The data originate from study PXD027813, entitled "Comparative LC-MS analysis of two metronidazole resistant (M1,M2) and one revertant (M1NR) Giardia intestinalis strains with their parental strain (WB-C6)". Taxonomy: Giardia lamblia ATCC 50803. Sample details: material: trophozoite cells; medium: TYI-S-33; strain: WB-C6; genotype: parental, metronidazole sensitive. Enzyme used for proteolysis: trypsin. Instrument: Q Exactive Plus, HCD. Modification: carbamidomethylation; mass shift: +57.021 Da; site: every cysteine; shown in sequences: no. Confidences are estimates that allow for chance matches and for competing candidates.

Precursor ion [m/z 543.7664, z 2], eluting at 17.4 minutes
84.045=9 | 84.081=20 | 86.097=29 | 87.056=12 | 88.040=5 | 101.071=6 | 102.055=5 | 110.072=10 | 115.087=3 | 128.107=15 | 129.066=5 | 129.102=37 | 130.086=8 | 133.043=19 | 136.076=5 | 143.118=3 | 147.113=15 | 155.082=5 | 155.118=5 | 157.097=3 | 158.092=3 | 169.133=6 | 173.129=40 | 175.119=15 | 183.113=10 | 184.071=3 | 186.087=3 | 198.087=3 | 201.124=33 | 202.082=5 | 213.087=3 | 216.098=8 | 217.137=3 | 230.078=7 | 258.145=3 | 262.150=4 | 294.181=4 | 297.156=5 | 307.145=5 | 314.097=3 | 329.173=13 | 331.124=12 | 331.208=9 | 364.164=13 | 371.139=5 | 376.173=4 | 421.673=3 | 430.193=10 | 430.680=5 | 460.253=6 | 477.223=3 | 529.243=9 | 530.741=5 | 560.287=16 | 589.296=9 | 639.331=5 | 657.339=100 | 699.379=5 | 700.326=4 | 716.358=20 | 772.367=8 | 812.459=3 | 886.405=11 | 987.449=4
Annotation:
147.113 y1 +K
307.145 y2 +C
364.164 y3 +G
560.287 y5 +PV
657.339 y6 +P
329.173 y6(2+)
772.367 y7 +D
886.405 y8 +N
987.449 y9 +T
201.124 b2 +VT
430.193 b4 +ND
129.102 y1-18
130.086 y1-17
183.113 b2-18
297.156 b3-18
173.129 a2
157.097 internal VG
198.087 internal TN-18
202.082 internal ND-28
213.087 internal DP
216.098 internal TN
230.078 internal ND
294.181 internal PPV
331.124 internal TND
84.081 K-17 immonium
87.056 N immonium
88.040 D immonium
133.043 C(cam) immonium
Candidate peptides:
  VTNDPPVGCK	0.99
Modified residues: only the fixed ones | Formula: C45H75N13O16S | Calculated monoisotopic mass: 1085.5175 Da | Precursor error: +0.6 ppm | Explained intensity: 64% | Backbone bonds with an ion: 8 of 9 | Observed mass: 1085.518 Da | Peptide ends: one end was not made by the enzyme | Residues whose order the peaks leave open: P6-V7